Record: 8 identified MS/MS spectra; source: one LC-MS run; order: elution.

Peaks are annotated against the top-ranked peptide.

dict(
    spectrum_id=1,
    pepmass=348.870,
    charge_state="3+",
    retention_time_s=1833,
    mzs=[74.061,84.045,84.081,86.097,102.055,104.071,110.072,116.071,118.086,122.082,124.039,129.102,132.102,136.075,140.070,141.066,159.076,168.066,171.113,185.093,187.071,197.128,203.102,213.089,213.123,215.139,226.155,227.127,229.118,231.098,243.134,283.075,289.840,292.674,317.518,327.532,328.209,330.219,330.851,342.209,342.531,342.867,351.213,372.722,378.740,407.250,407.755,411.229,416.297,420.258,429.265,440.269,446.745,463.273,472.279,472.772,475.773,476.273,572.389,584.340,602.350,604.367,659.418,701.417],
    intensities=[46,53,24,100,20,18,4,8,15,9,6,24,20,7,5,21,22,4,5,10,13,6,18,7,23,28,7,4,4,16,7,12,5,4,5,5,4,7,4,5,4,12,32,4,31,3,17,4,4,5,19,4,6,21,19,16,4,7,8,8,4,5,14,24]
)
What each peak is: {"y1 +V": 118.086, "y4 +KTE": 476.273, "y5 +K": 604.367, "y6 +P": 701.417, "y6²⁺": 351.213, "y7²⁺ +L": 407.755, "y8²⁺ +E": 472.279, "b2 +TE": 231.098, "y2-H2O": 229.118, "y6-H2O²⁺": 342.209, "y8-H2O²⁺": 463.273, "b2-H2O": 213.089, "a1": 74.061, "a2": 203.102, "precursor-H2O³⁺": 342.867, "int(PKKTE)": 584.340, "immonium E-H2O": 84.045, "immonium K-NH3": 84.081, "immonium L/I": 86.097, "immonium E": 102.055}
Possible identities:
  TELPKKTEV (99%)
Molecular formula: C46H81N11O16
Protein match: Chromodomain-helicase-DNA-binding protein 1-like (CHD1L, Q86WJ1)
Protein positions: 268-276
Organism: Homo sapiens

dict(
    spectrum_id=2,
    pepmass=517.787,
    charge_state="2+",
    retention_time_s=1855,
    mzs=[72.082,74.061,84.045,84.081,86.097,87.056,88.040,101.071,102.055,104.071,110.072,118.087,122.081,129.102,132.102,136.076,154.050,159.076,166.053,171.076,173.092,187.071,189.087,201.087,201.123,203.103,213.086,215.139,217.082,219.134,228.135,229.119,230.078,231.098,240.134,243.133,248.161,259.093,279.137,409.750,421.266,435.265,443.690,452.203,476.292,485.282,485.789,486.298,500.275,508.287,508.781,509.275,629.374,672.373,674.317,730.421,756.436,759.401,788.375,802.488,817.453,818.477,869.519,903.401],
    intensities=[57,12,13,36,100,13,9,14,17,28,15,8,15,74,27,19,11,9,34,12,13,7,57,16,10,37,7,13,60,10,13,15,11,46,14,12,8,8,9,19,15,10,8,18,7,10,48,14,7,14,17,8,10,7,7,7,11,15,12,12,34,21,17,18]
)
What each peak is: {"y1 +M(+15.99)": 166.053, "y2 +I": 279.137, "y7²⁺": 409.750, "b2 +SE": 217.082, "b7": 756.436, "b8 +I": 869.519, "b8²⁺": 435.265, "y2-CH4SO": 215.139, "y6-NH3": 730.421, "a2": 189.087, "precursor-CH4SO²⁺": 485.789, "precursor-H2O²⁺": 508.781, "precursor-NH3²⁺": 509.275, "int(EAKR)": 485.282, "immonium E-H2O": 84.045, "immonium K-NH3": 84.081, "immonium L/I": 86.097, "immonium E": 102.055}
Possible identities:
  SEAKRLAIM(+15.99) (90%)
Molecular formula: C43H79N13O14S
Protein match: Pescadillo homolog (PES1, O00541)
Protein positions: 530-538
Organism: Homo sapiens

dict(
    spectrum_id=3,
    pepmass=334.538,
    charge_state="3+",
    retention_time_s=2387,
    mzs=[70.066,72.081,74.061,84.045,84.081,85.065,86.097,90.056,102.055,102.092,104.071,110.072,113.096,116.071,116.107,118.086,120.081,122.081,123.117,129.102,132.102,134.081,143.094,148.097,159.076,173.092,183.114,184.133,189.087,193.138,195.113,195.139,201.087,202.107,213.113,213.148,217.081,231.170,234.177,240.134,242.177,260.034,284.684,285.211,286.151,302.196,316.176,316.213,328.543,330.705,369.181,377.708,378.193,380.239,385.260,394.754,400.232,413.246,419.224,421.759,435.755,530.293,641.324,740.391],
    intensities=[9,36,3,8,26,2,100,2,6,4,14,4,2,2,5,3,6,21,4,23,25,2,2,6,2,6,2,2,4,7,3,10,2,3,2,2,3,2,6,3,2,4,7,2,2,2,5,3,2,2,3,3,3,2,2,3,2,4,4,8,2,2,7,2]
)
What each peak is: {"y1 +L": 132.102, "y2 +V": 231.170, "b3²⁺ +KES": 173.092, "b5 +GK": 530.293, "b8²⁺ +LQV": 435.755, "b2-H2O": 240.134, "b7-NH3²⁺": 377.708, "immonium V": 72.081, "immonium E-H2O": 84.045, "immonium K-NH3": 84.081, "immonium L/I": 86.097, "immonium E": 102.055}
Possible identities:
  KESGKLQVL (98%)
Molecular formula: C44H80N12O14
Protein match: DNA repair and recombination protein RAD54B (RAD54B, Q9Y620)
Protein positions: 639-647
Organism: Homo sapiens

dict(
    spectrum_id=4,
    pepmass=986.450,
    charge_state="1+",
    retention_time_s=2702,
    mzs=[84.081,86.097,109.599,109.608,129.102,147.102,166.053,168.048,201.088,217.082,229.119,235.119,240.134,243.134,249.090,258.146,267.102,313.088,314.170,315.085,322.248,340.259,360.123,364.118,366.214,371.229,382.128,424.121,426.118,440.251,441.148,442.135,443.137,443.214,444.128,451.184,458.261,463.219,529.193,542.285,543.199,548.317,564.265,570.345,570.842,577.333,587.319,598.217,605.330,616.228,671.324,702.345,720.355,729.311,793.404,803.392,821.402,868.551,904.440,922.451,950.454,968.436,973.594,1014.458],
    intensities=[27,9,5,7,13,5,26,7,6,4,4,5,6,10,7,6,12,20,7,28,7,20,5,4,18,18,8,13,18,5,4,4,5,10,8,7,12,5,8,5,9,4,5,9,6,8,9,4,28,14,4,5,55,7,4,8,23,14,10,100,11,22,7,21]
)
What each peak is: {"y1 +M(+15.99)": 166.053, "y2 +T": 267.102, "y3 +D": 382.128, "y4 +F": 529.193, "y5 +S": 616.228, "y6 +I": 729.311, "b2 +KE": 258.146, "b3 +I": 371.229, "b4 +S": 458.261, "b5 +F": 605.330, "b6 +D": 720.355, "b7 +T": 821.402, "y2-H2O": 249.090, "y3-H2O": 364.118, "y5-H2O": 598.217, "b4-H2O": 440.251, "b5-H2O": 587.319, "b6-H2O": 702.345, "b7-H2O": 803.392, "a5": 577.333, "a7": 793.404, "precursor-CH4SO": 922.451, "precursor-H2O": 968.436, "int(SFDT)": 451.184, "int(ISFD)": 463.219, "immonium K-NH3": 84.081, "immonium L/I": 86.097}
Possible identities:
  KEISFDTM(+15.99) (99%)
Molecular formula: C42H67N9O16S
Protein match: Eukaryotic translation initiation factor 3 subunit M (EIF3M, Q7L2H7)
Protein positions: 290-297
Organism: Homo sapiens

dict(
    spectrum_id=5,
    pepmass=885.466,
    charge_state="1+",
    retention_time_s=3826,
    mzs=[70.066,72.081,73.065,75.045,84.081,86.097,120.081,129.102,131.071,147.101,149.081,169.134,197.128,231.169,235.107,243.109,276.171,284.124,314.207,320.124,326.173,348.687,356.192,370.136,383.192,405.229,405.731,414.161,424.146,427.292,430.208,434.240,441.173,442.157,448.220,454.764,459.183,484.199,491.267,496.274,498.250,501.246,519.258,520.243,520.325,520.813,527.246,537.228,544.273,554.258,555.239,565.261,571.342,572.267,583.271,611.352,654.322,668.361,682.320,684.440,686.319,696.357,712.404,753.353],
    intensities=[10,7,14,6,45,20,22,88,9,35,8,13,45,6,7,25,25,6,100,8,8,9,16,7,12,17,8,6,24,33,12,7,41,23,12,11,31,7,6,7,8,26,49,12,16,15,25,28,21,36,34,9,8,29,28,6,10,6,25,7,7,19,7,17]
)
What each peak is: {"y3 +PVV": 314.207, "y4 +L": 427.292, "b5": 459.183, "b6 +L": 572.267, "b4-H2O": 370.136, "b5-H2O": 441.173, "b5-NH3": 442.157, "b6-H2O": 554.258, "b6-NH3": 555.239, "a6": 544.273, "int(NGA)": 243.109, "int(NGAL)": 356.192, "immonium P": 70.066, "immonium V": 72.081, "immonium L/I": 86.097}
Possible identities:
  SENGALPVV (90%)
Molecular formula: C38H64N10O14
Protein match: Exosome complex component CSL4 (EXOSC1, Q9Y3B2)
Protein positions: 45-53
Organism: Homo sapiens

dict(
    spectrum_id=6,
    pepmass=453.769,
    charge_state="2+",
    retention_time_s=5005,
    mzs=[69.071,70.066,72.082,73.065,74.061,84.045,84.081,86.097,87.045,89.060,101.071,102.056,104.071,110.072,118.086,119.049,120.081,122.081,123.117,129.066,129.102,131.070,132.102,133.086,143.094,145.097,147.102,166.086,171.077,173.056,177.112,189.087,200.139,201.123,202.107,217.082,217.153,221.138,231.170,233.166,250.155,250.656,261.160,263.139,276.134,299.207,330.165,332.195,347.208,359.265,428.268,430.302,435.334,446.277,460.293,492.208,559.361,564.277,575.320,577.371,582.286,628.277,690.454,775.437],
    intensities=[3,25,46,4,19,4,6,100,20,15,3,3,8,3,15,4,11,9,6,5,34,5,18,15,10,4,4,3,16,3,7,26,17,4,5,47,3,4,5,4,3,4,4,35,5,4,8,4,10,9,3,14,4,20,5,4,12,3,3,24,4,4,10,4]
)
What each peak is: {"y1 +L": 132.102, "y2 +V": 231.170, "y3 +K": 359.265, "y4 +A": 430.302, "y5 +F": 577.371, "y6 +I": 690.454, "b2 +TD": 217.082, "b3 +I": 330.165, "b7": 775.437, "a1": 74.061, "a2": 189.087, "int(AK)": 200.139, "int(IF-CO)": 233.166, "int(IF)": 261.160, "int(AKV)": 299.207, "int(IFA)": 332.195, "int(FAK)": 347.208, "int(FAKV)": 446.277, "int(IFAK)": 460.293, "immonium V": 72.082, "immonium K-NH3": 84.081, "immonium L/I": 86.097, "immonium F": 120.081}
Possible identities:
  TDIFAKVL (99%)
Molecular formula: C43H71N9O12
Protein match: Mediator of RNA polymerase II transcription subunit 24 (MED24, O75448)
Protein positions: 712-719
Organism: Homo sapiens

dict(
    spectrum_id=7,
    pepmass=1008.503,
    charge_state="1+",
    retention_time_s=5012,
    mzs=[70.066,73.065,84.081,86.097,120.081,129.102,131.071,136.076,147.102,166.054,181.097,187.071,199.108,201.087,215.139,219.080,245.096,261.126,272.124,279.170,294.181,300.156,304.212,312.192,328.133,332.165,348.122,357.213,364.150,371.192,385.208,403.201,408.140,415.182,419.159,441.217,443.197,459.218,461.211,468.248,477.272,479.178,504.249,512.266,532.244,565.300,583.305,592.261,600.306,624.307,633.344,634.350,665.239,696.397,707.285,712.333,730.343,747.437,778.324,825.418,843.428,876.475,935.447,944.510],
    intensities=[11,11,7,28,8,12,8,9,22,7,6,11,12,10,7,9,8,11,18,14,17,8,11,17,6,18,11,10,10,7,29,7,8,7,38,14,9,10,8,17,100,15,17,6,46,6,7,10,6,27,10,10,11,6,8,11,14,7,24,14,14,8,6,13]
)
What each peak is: {"y2 +IF": 279.170, "y4 +PT": 477.272, "y5 +M(+15.99)": 624.307, "b2 +AE": 201.087, "b3 +A": 272.124, "b4 +I": 385.208, "b5 +M(+15.99)": 532.244, "b7 +PT": 730.343, "b8 +I": 843.428, "b5-CH4SO": 468.248, "b6-CH4SO": 565.300, "b7-H2O": 712.333, "b8-H2O": 825.418, "a4": 357.213, "a5": 504.249, "precursor-CH4SO": 944.510, "int(PTI-H2O)": 294.181, "int(PTI)": 312.192, "int(AIM(+15.99))": 332.165, "immonium P": 70.066, "immonium L/I": 86.097, "immonium F": 120.081}
Possible identities:
  AEAIM(+15.99)PTIF (99%)
Molecular formula: C46H73N9O14S
Protein match: CLIP-associating protein 1 (CLASP1, Q7Z460)
Protein positions: 407-415
Organism: Homo sapiens

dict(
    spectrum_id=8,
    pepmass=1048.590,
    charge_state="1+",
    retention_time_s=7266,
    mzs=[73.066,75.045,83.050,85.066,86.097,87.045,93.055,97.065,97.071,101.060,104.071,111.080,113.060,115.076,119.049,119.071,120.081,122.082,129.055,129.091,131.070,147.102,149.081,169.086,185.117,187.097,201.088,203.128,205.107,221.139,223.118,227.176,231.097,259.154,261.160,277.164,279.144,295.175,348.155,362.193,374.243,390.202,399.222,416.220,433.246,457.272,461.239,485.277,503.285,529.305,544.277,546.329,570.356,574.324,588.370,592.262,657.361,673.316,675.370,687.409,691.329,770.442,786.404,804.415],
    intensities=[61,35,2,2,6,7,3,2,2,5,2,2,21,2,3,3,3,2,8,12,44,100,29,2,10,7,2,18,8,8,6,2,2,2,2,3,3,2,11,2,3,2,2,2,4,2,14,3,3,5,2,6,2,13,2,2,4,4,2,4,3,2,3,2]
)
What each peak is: {"y3 +TEL": 362.193, "b2 +AE": 201.088, "b3 +F": 348.155, "b4 +L": 461.239, "b5 +L": 574.324, "b6 +L": 687.409, "y4-H2O": 457.272, "y5-H2O": 570.356, "b7-H2O": 770.442, "a4": 433.246, "a5": 546.329, "immonium L/I": 86.097, "immonium F": 120.081}
Possible identities:
  AEFLLLTEL (90%)
Molecular formula: C50H81N9O15
Protein match: Cyclin-G-associated kinase (GAK, O14976)
Protein positions: 117-125
Organism: Homo sapiens

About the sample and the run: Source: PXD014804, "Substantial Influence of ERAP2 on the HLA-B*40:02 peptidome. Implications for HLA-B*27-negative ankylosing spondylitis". The sample is from Homo sapiens. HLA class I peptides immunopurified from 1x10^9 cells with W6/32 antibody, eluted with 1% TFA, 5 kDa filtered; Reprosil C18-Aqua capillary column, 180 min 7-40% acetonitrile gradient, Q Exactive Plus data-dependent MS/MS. Recorded for this sample: strain: HMy2.C1R transfected with HLA-B*40:02; material: B lymphoblastoid cells; extract: HLA class I-bound peptides (W6/32 immunoaffinity, acid elution). Digestion enzyme: none used. The peptide ions were fragmented by HCD.